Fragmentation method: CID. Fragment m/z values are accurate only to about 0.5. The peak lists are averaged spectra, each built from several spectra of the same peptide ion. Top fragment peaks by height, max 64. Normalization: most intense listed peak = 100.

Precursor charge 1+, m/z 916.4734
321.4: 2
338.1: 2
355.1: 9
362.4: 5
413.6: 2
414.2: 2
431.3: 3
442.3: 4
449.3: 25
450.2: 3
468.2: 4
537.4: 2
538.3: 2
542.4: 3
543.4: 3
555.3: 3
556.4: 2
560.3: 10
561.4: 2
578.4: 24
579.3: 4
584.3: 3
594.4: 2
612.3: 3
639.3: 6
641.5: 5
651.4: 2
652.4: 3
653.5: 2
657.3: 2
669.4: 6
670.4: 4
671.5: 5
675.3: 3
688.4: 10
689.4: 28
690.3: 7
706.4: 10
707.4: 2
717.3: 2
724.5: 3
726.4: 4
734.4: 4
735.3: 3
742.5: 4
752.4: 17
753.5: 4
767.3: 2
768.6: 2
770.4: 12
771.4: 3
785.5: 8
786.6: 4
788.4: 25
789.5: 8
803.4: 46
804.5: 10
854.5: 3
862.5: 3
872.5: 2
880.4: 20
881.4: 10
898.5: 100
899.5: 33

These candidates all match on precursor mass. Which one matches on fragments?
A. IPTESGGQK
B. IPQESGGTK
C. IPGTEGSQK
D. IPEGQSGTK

Answer B: IPQESGGTK. The b and y ion matches total 3 for A, 10 for B, 5 for C and 5 for D.

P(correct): 0.99
Ion assignments: 449.3 y5, 450.2 y5 isotope, 560.3 y6-18, 561.4 y6-18 isotope, 578.4 y6, 579.3 y6 isotope, 688.4 y7-18, 689.4 y7-17, 690.3 y7-17 isotope, 706.4 y7, 707.4 y7 isotope, 752.4 b8-18, 753.5 b8-18 isotope, 770.4 b8, 771.4 b8 isotope, 803.4 y8, 804.5 y8 isotope, 898.5 precursor-18